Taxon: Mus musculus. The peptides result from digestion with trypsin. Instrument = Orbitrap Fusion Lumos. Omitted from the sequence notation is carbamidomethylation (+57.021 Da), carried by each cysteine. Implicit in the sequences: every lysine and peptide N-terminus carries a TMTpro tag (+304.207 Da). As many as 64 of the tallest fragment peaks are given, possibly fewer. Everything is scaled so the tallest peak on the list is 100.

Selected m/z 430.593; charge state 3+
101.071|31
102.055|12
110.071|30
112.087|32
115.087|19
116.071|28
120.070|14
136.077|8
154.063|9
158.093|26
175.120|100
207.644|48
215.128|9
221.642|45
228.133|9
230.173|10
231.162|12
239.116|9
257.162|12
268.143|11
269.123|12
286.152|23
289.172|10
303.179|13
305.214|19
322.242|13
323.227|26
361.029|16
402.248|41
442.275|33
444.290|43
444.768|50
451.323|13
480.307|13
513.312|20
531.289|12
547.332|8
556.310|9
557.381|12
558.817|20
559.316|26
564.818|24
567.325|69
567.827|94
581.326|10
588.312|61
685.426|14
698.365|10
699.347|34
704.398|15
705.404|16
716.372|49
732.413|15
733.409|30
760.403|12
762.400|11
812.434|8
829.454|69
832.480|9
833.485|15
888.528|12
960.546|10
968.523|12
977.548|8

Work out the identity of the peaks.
{"y1 +R": 175.120, "y2 +Q": 303.179, "y3 +V": 402.248, "y4 +E": 531.289, "y5 +G": 588.312, "y6 +Q": 716.372, "y7 +L": 829.454, "b1(2+) +R": 231.162, "b5": 888.528, "b5(2+)": 444.768, "y1-NH3": 158.093, "y2-NH3": 286.152, "y6-H2O": 698.365, "y6-NH3": 699.347, "y7-NH3": 812.434, "b2-NH3": 557.381, "imm. Q": 101.071, "imm. E": 102.055, "imm. R-NH3": 112.087, "cleaved tag": 305.214}

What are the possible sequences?
RLQGEVQR
Certainty: very high, 99%

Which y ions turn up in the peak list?
y1, y2, y3, y4, y5, y6 and y7.